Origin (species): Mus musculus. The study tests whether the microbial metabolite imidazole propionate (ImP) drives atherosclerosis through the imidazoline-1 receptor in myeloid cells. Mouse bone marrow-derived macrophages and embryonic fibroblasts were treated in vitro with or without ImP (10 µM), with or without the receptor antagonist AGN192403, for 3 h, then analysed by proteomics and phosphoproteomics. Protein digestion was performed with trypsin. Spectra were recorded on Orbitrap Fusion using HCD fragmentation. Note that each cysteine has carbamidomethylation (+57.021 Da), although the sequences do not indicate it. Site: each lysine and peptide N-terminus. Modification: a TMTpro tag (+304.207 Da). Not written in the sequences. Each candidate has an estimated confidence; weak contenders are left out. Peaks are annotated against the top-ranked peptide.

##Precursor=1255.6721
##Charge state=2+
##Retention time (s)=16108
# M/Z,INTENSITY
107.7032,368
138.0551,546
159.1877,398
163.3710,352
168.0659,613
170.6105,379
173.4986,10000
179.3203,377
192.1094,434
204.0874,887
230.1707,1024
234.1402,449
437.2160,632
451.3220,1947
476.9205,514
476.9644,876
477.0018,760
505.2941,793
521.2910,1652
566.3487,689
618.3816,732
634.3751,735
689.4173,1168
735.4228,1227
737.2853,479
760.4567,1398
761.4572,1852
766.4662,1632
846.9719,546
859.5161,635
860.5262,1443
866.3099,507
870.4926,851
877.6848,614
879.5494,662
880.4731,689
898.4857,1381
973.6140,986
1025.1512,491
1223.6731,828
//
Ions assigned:
451.32	y1 +K
566.35	y2 +D
766.47	y4 +SI
879.55	y5 +I
521.29	b2 +TD
634.38	b3 +I
735.42	b4 +T
898.49	b5 +Y
880.47	b5-H2O
870.49	a5
1223.67	parent-CH4SO²⁺
Peptide call: TDITYPAGFM(ox)DVISIDK
How sure: high, 99%
Other possibilities: none
Modified residues: oxidation on M10 | Calculated monoisotopic mass: 2509.3271 Da | Matched intensity: 29% | Backbone bonds with an ion: 8 of 16 | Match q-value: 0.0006 | Source protein: Small ribosomal subunit protein eS4 (Rps4x, P62702) | Position in protein: 78-94 | Taxon: Mus musculus | Neutral mass: 2509.330 Da | Residues whose order the peaks leave open: T1-D2, P6-V12, S14-I15